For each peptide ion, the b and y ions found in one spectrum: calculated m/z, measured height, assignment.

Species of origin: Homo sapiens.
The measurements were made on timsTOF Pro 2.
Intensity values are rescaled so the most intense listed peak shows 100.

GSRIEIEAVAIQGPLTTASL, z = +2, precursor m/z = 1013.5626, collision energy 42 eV
1. 492.266|64 y5
2. 656.373|61 b6
3. 702.403|44 y7
4. 759.425|57 y8
5. 785.415|66 b7
6. 856.452|100 b8
7. 887.483|69 y9
8. 955.521|61 b9
9. 1000.567|75 y10
10. 1026.558|59 b10
11. 1071.604|41 y11
12. 1139.642|62 b11
13. 1241.710|10 y13
14. 1267.700|80 b12
15. 1324.722|26 b13

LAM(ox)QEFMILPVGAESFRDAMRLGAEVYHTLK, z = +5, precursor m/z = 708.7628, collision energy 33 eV
1. 260.197|97 y2
2. 332.164|57 b3
3. 380.721|74 y6²⁺
4. 460.222|100 b4
5. 498.303|51 y4
6. 589.265|40 b5
7. 661.367|70 y5
8. 709.385|93 y12²⁺
9. 736.333|45 b6
10. 760.435|57 y6
11. 867.374|55 b7
12. 980.458|92 b8
13. 1093.542|76 b9
14. 1097.557|54 y19²⁺
15. 1224.129|55 y22²⁺

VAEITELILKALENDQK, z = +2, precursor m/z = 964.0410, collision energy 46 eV
1. 275.171|100 y2
2. 390.198|96 y3
3. 413.239|64 b4
4. 504.241|74 y4
5. 633.284|29 y5
6. 643.330|61 b6
7. 756.414|33 b7
8. 817.405|58 y7
9. 869.498|37 b8
10. 1058.584|71 y9
11. 1171.668|46 y10
12. 1181.714|48 b11

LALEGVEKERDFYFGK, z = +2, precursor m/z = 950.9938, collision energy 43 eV
1. 484.277|100 b5
2. 583.345|80 b6
3. 969.525|81 b9
4. 1061.505|81 y8
5. 1189.600|71 y9
6. 1240.653|76 b11
7. 1318.643|13 y10
8. 1387.722|64 b12

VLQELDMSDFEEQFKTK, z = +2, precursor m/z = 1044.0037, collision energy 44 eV
1. 341.218|44 b3
2. 470.261|61 b4
3. 523.324|60 y4
4. 698.372|100 b6
5. 780.425|44 y6
6. 829.412|56 b7
7. 909.468|37 y7
8. 1056.536|30 y8
9. 1178.540|24 b10
10. 1258.595|68 y10
11. 1307.582|35 b11
12. 1617.746|43 y13

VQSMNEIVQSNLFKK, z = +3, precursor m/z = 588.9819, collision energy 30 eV
1. 275.208|53 y2
2. 422.276|67 y3
3. 538.827|63 y9²⁺
4. 560.250|54 b5
5. 649.403|51 y5
6. 660.370|58 y11²⁺
7. 689.292|33 b6
8. 725.890|46 y12²⁺
9. 736.435|58 y6
10. 769.406|100 y13²⁺
11. 802.376|21 b7
12. 833.435|78 y14²⁺
13. 864.494|62 y7
14. 963.562|37 y8
15. 1029.503|33 b9
16. 1076.646|58 y9
17. 1205.689|49 y10
18. 1450.772|19 y12

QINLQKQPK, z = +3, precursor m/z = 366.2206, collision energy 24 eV
1. 244.166|100 y2
2. 356.193|49 b3
3. 363.219|76 b6²⁺
4. 371.235|80 y6²⁺
5. 372.224|71 y3
6. 428.256|93 y7²⁺
7. 469.277|60 b4
8. 500.319|43 y4
9. 597.336|20 b5
10. 628.378|64 y5
11. 725.430|46 b6
12. 741.462|68 y6
13. 855.505|66 y7

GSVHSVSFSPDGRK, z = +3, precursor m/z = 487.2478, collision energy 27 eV
1. 286.661|78 y5²⁺
2. 303.214|36 y2
3. 330.177|62 y6²⁺
4. 360.235|80 y3
5. 468.220|41 b5
6. 475.262|56 y4
7. 496.762|47 y9²⁺
8. 540.278|59 y10²⁺
9. 567.289|43 b6
10. 572.315|55 y5
11. 608.807|100 y11²⁺
12. 654.321|67 b7
13. 658.341|50 y12²⁺
14. 659.347|43 y6
15. 801.389|61 b8
16. 888.421|30 b9

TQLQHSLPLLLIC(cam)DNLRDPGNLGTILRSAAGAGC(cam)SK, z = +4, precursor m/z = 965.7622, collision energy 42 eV
1. 343.198|71 b3
2. 394.175|84 y3
3. 471.256|54 b4
4. 566.330|100 b10²⁺
5. 579.255|61 y6
6. 679.414|46 b12²⁺
7. 695.347|16 b6
8. 721.330|31 y8
9. 808.431|26 b7
10. 922.968|71 y19²⁺
11. 930.506|65 b16²⁺
12. 964.463|16 y10
13. 1018.568|77 b9
14. 1057.560|58 y21²⁺
15. 1066.070|81 b18²⁺
16. 1131.652|21 b10

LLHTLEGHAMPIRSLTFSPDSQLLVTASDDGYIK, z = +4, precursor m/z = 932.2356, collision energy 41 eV
1. 480.282|50 y4
2. 486.767|55 b9²⁺
3. 552.287|33 b10²⁺
4. 578.366|22 b5
5. 591.306|37 y11²⁺
6. 595.309|76 y5
7. 707.409|33 b6
8. 710.336|40 y6
9. 797.368|53 y7
10. 868.405|87 y8
11. 885.988|39 b16²⁺
12. 901.489|67 b8
13. 959.522|47 b17²⁺
14. 969.452|64 y9
15. 972.526|54 b9
16. 1003.038|97 b18²⁺
17. 1068.521|37 y10
18. 1181.605|34 y11
19. 1200.619|64 b11
20. 1216.623|100 b22²⁺
21. 1273.165|60 b23²⁺
22. 1294.689|41 y12
23. 1329.707|52 b24²⁺
24. 1379.241|34 b25²⁺